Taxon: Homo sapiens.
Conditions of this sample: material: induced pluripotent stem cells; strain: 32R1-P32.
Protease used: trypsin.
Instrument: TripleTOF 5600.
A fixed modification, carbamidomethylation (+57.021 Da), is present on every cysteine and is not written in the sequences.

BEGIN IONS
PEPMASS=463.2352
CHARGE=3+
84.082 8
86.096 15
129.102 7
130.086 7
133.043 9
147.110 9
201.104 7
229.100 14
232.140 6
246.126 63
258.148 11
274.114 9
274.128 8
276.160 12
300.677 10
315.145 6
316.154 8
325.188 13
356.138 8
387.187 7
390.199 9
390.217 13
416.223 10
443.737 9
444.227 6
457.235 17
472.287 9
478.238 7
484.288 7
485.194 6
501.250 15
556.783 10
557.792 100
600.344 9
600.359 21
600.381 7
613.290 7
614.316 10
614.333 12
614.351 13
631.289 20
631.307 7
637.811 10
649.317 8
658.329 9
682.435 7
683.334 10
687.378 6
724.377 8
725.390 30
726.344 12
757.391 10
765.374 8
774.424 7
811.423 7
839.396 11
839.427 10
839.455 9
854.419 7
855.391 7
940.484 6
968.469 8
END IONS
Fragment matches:
y2	276.160
y5	631.289
y5^2+	316.154
y7^2+	443.737
y8^2+	501.250
y9^2+	557.792
y10^2+	614.333
b5	658.329
b6	757.391
b9^2+	556.783
y1-18	129.102
y1-17	130.086
y2-18	258.148
y3-18	387.187
y5-18	613.290
a1	133.043
a2	246.126
prec-18^3+	457.235
internal LDRV	484.288
K-17 immonium	84.082
L/I immonium	86.096
First choice: CLLDRVPEEEK
Posterior probability: 0.99
Could also be: none found
Mods: only the fixed ones; Chemical formula: C58H98N16O21S; Monoisotopic mass: 1386.6813 Da; Protein's organism: Homo sapiens; Measured neutral mass: 1386.684 Da